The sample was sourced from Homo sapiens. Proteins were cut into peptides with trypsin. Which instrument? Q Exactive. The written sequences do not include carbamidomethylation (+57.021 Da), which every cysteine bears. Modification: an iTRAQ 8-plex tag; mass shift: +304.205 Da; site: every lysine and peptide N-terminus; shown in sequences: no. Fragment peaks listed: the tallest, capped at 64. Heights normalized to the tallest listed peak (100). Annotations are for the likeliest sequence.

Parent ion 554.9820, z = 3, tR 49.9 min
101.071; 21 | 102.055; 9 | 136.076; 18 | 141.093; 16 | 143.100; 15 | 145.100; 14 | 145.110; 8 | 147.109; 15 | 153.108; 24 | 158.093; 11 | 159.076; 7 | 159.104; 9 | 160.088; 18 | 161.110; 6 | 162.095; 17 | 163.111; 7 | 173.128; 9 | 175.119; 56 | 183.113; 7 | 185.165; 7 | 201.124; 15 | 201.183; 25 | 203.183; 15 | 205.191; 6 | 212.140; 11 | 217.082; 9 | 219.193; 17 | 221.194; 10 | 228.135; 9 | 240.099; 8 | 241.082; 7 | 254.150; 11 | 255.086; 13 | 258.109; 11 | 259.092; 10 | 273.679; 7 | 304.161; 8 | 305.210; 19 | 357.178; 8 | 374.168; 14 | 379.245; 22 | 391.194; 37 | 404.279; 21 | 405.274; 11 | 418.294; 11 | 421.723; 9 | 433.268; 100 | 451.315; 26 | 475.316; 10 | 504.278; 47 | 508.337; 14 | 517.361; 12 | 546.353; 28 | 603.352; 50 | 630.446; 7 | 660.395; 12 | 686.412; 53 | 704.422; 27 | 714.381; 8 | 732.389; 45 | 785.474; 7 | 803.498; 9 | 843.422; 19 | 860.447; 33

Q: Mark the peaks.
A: Imm-Q 101.07, Imm-E 102.06, y1-NH3 158.09, int. GT 159.08, int. TV-CO 173.13, y1 175.12, int. TV-H2O 183.11, int. TV 201.12, int. SE 217.08, int. VQ 228.14, int. QQ[Deamidated] 258.11, y2 304.16, cleaved tag 305.21, int. VQQ[Deamidated] 357.18, y3-NH3 374.17, y3 391.19, a1 405.27, y7-H2O^2 421.72, b1 433.27, y4 504.28, b2 546.35, y5 603.35, b4-H2O 686.41, b4 704.42, y6-H2O 714.38, y6 732.39, b5-H2O 785.47, b5 803.50, y7-NH3 843.42, y7 860.45

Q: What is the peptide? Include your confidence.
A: QLGTVQQ[Deamidated]VISER
Posterior probability: 99%

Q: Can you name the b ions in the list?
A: b1, b2, b4 and b5.

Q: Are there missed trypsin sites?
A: Missed sites: 0.

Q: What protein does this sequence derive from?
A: Collagen alpha-3(VI) chain (COL6A3, P12111), residues 1193 to 1204.

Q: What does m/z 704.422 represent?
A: Ion: b4. m/z: 704.422. Corresponds to the first 4 residues (QLGT), charge 1+.